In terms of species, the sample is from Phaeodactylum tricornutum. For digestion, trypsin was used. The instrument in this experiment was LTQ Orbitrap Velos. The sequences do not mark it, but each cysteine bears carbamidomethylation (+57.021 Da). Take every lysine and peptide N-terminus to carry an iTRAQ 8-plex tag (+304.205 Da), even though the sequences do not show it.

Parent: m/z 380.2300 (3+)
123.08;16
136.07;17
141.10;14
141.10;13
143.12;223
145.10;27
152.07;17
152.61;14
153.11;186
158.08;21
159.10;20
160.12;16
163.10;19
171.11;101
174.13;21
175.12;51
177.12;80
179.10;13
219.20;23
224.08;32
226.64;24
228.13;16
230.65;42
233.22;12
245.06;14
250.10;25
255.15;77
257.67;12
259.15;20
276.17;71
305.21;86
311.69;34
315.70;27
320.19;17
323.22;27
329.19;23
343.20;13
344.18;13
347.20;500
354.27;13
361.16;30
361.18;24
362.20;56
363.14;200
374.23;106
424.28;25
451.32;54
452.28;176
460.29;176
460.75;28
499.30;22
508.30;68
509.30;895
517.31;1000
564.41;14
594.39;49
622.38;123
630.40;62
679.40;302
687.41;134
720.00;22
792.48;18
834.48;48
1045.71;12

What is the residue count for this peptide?
8 amino acid residues.

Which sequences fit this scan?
{"FGLGLATR": "90%"}

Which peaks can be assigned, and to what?
143.12 int(GL-CO) | 171.11 int(GL) | 175.12 y1 | 228.13 int(GLG) | 230.65 y4^2+ | 276.17 y2 | 315.70 y6^2+ | 329.19 y3-H2O | 347.20 y3 | 374.23 prec-H2O^3+ | 424.28 a1 | 452.28 b1 | 460.29 y4 | 499.30 y5-H2O | 509.30 b2 | 517.31 y5 | 594.39 a3 | 622.38 b3 | 630.40 y6 | 679.40 b4 | 687.41 y7 | 792.48 b5

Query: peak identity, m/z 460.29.
The peak at m/z 460.29 is the ion y4, which here means the last 4 residues (LATR), charge 1+.

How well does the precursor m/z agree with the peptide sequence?
The calculated value is m/z 380.2344, and the resulting error is -11.5 ppm.

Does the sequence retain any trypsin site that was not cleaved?
Missed cleavages: none.

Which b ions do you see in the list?
b1, b2, b3, b4 and b5.